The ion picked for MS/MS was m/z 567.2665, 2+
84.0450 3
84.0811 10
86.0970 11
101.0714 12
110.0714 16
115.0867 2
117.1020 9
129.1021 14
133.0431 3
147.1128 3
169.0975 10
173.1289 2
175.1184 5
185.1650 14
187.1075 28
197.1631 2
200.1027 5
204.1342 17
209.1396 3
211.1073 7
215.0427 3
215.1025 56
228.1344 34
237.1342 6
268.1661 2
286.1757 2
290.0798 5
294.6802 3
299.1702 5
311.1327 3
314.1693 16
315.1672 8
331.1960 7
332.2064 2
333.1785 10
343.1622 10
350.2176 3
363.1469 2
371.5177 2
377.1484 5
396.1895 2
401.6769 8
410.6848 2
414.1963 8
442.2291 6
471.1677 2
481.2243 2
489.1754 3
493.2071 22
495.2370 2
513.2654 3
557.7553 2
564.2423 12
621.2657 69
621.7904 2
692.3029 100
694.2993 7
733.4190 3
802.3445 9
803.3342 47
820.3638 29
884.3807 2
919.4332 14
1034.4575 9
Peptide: VDVQAGAC(+57.02)EGK 99%
Modifications: carbamidomethylation on C8
Intensity explained: 80%
Observed mass: 1132.518 Da
Fragment matches: E-H2O immonium (84.0450) | K-NH3 immonium (84.0811) | Q immonium (101.0714) | y1-H2O+ (129.1021) | C(cam) immonium (133.0431) | y1+ (147.1128) | a2+ (187.1075) | int QA (200.1027) | y2+ (204.1342) | b2+ (215.1025) | int VQ (228.1344) | a3+ (286.1757) | int C(+57.02)E (290.0798) | int VQA (299.1702) | y6++ (311.1327) | b3+ (314.1693) | y3-H2O+ (315.1672) | y3+ (333.1785) | int DVQ (343.1622) | y8-H2O++ (401.6769) | y8++ (410.6848) | int DVQA (414.1963) | b4+ (442.2291) | y4+ (493.2071) | b5+ (513.2654) | y5+ (564.2423) | y6+ (621.2657) | y7+ (692.3029) | y8-H2O+ (802.3445) | y8-NH3+ (803.3342) | y8+ (820.3638) | y9+ (919.4332) | y10+ (1034.4575)

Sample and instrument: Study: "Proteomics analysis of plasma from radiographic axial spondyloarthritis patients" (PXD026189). In terms of species, the sample is from Homo sapiens. Conditions of this sample: material: depleted plasma; time: baseline; treatment: none (pre-treatment); clinical group: axial spondyloarthritis, non-responder. Peptides were generated by digestion with trypsin. Instrument | Q Exactive HF.